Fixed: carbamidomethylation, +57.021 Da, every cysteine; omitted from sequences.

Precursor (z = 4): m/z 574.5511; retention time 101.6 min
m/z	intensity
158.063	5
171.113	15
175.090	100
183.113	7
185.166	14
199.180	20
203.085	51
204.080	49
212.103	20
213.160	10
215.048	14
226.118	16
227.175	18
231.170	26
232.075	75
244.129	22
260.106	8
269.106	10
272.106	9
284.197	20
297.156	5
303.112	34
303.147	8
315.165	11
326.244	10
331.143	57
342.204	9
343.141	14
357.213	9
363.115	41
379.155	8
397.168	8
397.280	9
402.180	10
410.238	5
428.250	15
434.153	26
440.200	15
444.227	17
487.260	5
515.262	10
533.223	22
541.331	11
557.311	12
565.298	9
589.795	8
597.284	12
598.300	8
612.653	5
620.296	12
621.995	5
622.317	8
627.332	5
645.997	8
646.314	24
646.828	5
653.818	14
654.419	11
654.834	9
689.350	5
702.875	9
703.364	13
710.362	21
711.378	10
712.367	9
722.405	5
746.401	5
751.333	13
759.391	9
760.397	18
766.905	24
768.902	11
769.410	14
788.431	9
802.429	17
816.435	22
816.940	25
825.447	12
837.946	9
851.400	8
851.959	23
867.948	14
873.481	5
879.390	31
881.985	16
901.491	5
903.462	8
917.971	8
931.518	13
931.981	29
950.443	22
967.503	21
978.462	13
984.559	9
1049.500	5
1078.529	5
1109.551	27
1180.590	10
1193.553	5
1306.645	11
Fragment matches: 231.170 = y2, 627.332 = y5, 1109.551 = y9, 1180.590 = y10, 712.367 = y12^2, 768.902 = y13^2, 825.447 = y14^2, 881.985 = y15^2, 931.518 = y16^2, 203.085 = b2, 363.115 = b3, 434.153 = b4, 533.223 = b5, 646.314 = b6, 759.391 = b7, 903.462 = b16^2, 213.160 = y2-H2O, 342.204 = y3-NH3, 703.364 = y12-H2O^2, 760.397 = y13-NH3^2, 816.435 = y14-H2O^2, 816.940 = y14-NH3^2, 873.481 = y15-NH3^2, 175.090 = a2, 284.197 = AVL internal, 303.112 = ACA internal, 315.165 = DKA internal, 326.244 = VLL internal, 331.143 = CAV internal, 357.213 = LDK internal, 397.168 = HMQ internal, 397.280 = AVLL internal, 402.180 = ACAV internal, 428.250 = LDKA internal, 444.227 = CAVL internal, 620.296 = PTFHH internal, 751.333 = PTFHHM internal, 769.410 = y13^2 iso1
Proposed sequence: MACAVLLLDKAPTFHHMQVL
How sure: secure, 99%
Mods: only the fixed ones
Monoisotopic mass: 2294.1738 Da
Mass error: +0.7 ppm
Bond coverage: 12 of 19
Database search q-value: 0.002
From protein: Vitellogenin (NEMVEDRAFT_v1g205229, A7S177)
Residues: 632-651
Precursor neutral mass: 2294.175 Da

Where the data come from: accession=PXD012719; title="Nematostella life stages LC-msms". Source species: Nematostella vectensis. The peptides result from digestion with trypsin. Mass spectrometer: Q Exactive. Fragmentation method: HCD.